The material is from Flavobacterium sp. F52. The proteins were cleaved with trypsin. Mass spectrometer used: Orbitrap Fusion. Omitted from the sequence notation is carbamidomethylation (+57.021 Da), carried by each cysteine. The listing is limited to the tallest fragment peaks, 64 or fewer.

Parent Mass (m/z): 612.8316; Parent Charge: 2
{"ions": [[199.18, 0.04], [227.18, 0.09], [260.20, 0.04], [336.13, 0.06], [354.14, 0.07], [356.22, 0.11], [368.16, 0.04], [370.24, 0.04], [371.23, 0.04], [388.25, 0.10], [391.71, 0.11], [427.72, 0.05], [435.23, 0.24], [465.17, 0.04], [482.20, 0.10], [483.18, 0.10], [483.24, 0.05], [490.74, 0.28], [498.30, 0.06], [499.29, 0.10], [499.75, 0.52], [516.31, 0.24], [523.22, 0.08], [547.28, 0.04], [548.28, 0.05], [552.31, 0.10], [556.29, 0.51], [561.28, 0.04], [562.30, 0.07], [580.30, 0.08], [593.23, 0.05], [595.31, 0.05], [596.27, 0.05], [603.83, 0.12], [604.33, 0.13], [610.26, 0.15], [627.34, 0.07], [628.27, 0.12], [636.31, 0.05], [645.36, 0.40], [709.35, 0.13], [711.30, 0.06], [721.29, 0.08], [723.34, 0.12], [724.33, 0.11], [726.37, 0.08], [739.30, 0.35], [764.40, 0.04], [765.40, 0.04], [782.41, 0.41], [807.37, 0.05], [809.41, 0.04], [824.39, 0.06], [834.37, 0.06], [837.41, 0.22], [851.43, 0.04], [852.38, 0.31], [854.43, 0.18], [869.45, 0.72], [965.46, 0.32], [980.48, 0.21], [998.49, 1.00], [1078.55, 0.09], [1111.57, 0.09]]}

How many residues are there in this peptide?
Its length is 10 residues.

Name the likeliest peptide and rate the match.
LIESHEQQIK [secure]

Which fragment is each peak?
199.18: a2, 227.18: b2, 260.20: y2, 336.13: internal-ESH-H2O, 354.14: internal-ESH, 356.22: b3, 370.24: y3-H2O, 371.23: y3-NH3, 388.25: y3, 391.71: y6++, 435.23: y7++, 482.20: internal-SHEQ, 483.18: internal-ESHE, 483.24: b8++, 490.74: y8-H2O++, 498.30: y4-H2O, 499.29: y4-NH3, 499.75: y8++, 516.31: y4, 523.22: internal-HEQQ, 547.28: y9-H2O++, 552.31: a5, 556.29: y9++, 562.30: b5-H2O, 580.30: b5, 603.83: precursor-H2O++, 604.33: precursor-H2O++ iso1, 627.34: y5-H2O, 645.36: y5, 709.35: b6, 764.40: y6-H2O, 765.40: y6-NH3, 782.41: y6, 809.41: a7, 837.41: b7, 851.43: y7-H2O, 869.45: y7, 965.46: b8, 980.48: y8-H2O, 998.49: y8, 1078.55: b9, 1111.57: y9

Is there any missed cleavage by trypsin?
Count: 0.

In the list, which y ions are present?
y2, y3, y4, y5, y6, y7, y8 and y9.

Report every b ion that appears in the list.
b2, b3, b5, b6, b7, b8 and b9.